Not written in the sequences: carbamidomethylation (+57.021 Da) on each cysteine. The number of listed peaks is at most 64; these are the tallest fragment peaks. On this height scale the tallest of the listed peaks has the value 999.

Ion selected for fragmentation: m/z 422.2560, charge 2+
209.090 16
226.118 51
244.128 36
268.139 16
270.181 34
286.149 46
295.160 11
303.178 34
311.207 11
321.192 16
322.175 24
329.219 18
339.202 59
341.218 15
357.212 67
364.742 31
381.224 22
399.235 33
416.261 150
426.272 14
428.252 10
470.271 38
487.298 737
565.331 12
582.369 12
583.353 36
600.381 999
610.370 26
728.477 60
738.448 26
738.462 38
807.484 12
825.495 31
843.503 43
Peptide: DKLALQR
Certainty: 99%
Formula: C36H66N12O11; Calculated mass: 842.4974 Da; Intensity explained: 89%; Backbone bonds with an ion: 5 of 6; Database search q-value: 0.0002; Source protein: Chaperone protein DnaK (dnaK, P20442); Position in protein: 250-256; Protein's organism: Caulobacter vibrioides; Measured neutral mass: 842.497 Da
Annotation:
209.090 16 ?
226.118 51 b2-H2O
244.128 36 b2
268.139 16 ?
270.181 34 ?
286.149 46 y2-NH3
295.160 11 ?
303.178 34 y2
311.207 11 ?
321.192 16 ?
322.175 24 ?
329.219 18 a3
339.202 59 b3-H2O
341.218 15 ?
357.212 67 b3
364.742 31 y6^2+
381.224 22 ?
399.235 33 y3-NH3
416.261 150 y3
426.272 14 int. LALQ
428.252 10 b4
470.271 38 y4-NH3
487.298 737 y4
565.331 12 ?
582.369 12 ?
583.353 36 y5-NH3
600.381 999 y5
610.370 26 ?
728.477 60 y6
738.448 26 ?
738.462 38 ?
807.484 12 ?
825.495 31 ?
843.503 43 precursor

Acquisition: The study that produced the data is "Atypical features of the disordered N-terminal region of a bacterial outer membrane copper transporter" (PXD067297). Biological source: Caulobacter vibrioides NA1000. Experimental condition: strain: NA1000; medium: PYE. Digest: trypsin. Instrument | timsTOF Pro.